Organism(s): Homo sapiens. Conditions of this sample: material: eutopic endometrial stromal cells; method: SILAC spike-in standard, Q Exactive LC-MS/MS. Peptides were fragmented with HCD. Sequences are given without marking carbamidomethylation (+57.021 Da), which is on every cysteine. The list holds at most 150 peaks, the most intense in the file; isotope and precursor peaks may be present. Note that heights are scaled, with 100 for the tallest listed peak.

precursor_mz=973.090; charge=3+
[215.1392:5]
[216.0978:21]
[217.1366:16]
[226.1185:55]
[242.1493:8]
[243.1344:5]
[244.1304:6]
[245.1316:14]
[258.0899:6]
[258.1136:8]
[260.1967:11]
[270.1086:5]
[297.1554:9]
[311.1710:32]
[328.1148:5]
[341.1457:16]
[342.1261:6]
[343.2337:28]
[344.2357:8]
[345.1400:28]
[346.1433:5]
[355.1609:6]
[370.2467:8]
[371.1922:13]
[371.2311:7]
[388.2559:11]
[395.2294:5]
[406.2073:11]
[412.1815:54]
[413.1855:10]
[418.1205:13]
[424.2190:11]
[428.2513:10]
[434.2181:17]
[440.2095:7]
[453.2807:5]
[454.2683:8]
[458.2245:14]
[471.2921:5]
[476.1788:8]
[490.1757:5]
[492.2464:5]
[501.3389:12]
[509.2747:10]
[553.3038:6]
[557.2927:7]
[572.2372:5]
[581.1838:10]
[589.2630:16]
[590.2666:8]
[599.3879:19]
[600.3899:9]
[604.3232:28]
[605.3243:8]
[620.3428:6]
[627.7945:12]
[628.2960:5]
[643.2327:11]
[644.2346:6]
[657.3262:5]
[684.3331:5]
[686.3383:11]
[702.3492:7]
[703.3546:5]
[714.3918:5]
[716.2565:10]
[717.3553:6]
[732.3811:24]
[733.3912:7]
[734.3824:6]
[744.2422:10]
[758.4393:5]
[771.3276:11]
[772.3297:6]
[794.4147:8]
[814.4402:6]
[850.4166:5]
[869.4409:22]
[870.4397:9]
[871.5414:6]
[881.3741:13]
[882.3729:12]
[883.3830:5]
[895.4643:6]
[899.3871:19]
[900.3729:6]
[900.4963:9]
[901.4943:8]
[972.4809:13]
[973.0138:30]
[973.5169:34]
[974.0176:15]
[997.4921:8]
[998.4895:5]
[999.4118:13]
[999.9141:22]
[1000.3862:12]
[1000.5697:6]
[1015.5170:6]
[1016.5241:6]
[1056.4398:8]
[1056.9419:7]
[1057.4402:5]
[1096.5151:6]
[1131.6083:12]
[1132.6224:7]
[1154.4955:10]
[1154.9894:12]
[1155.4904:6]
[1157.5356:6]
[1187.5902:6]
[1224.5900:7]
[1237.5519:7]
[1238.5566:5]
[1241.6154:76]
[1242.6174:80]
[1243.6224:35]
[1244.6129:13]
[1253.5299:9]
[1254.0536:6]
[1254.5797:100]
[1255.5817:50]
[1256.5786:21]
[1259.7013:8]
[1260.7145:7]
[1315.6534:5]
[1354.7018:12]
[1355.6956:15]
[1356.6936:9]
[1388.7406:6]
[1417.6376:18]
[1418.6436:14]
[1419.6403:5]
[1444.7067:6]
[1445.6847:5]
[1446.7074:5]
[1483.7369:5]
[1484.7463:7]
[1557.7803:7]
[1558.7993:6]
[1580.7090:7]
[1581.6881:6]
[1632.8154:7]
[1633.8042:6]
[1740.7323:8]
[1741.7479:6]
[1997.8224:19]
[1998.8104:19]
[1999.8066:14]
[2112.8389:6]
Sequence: ADPGAPTPVNPCCYYPCQHQGICVR, 0.99
Formula: C123H185N37O38S4
Monoisotopic mass: 2916.2564 Da
Intensity explained: 41%
Backbone bonds with an ion: 15 of 24
Protein match: Prostaglandin G/H synthase 1 (PTGS1, P23219)
Residues: 24-48
Identified fragments: y10+ (1254.5797) | internal PGA (226.1185) | b5+ (412.1815) | y10+ M+1 (1255.5817) | internal PVN (311.1710) | y5+ (604.3232) | y6+ (732.3811) | y15++ M+1 (999.9141) | y7+ (869.4409) | y10+ M+2 (1256.5786) | y15+ (1997.8224) | y15+ M+1 (1998.8104) | y11+ (1417.6376) | y3+ (434.2181) | b4+ (341.1457) | y11+ M+1 (1418.6436) | y15+ M+2 (1999.8066) | y15++ (999.4118) | internal PCC (418.1205) | y18++ M+1 (1154.9894) | y10++ (627.7945) | internal PGAPT (424.2190) | internal PCCYY (744.2422) | y18++ (1154.4955) | internal PCCY (581.1838) | b5+ M+1 (413.1855) | internal PTPVN (509.2747) | y7+ M+1 (870.4397) | y5+ M+1 (605.3243) | y16++ (1056.4398) | y13+ (1740.7323) | y8+ (997.4921) | y16++ M+1 (1056.9419) | y10-NH3+ (1237.5519) | y6+ M+1 (733.3912) | y12+ (1580.7090) | y18++ M+2 (1155.4904) | y9+ (1157.5356) | y13+ M+1 (1741.7479) | y10++ M+1 (628.2960) | internal PTPV (395.2294) | y11+ M+2 (1419.6403) | y10-NH3+ M+1 (1238.5566) | y16++ M+2 (1057.4402) | y8+ M+1 (998.4895) | internal DPG (270.1086)
Apparently also in the isolation window: LMSQELPEDWDKQPVK (2+, m/z 971.98): b2+ (245.1316) | y3+ (343.2337) | y4+ (471.2921) | b5+ (589.2630) | y5+ (599.3879) | b6+ (702.3492) | y7+ (900.4963) | y8+ (1015.5170) | y10+ (1241.6154) | y11+ (1354.7018) | y12+ (1483.7369)